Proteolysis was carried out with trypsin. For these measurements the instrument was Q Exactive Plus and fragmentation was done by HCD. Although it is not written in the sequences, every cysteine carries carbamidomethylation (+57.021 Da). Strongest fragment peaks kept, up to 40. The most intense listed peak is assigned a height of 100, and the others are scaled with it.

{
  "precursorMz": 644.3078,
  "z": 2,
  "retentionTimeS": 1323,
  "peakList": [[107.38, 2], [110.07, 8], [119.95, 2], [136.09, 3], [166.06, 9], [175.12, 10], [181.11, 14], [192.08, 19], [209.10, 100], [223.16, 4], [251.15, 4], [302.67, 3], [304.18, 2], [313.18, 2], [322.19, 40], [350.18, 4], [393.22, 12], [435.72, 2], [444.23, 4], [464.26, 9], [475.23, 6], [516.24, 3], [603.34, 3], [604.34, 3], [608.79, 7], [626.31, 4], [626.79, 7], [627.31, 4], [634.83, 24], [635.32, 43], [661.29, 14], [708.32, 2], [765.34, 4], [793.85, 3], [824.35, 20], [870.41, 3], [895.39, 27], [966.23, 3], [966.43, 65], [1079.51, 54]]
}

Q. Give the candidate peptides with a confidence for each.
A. AHIAAYGEGNER
Match confidence: 99%
Other contenders: none

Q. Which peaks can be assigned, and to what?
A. imm H = 110.07, y1 = 175.12, a2 = 181.11, b2 = 209.10, internal-HI-CO = 223.16, internal-HI = 251.15, b3-H2O = 304.18, b3 = 322.19, b4 = 393.22, b5 = 464.26, y4 = 475.23, y11 2+ = 608.79, y6 = 661.29, y7 = 824.35, b9 = 870.41, y8 = 895.39, y9 = 966.43, y10 = 1079.51

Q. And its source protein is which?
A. Glutamine synthetase (AXG93_961s1390, A0A176VRD6), residues 293 to 304; the same sequence is also encoded elsewhere (other genes: 1).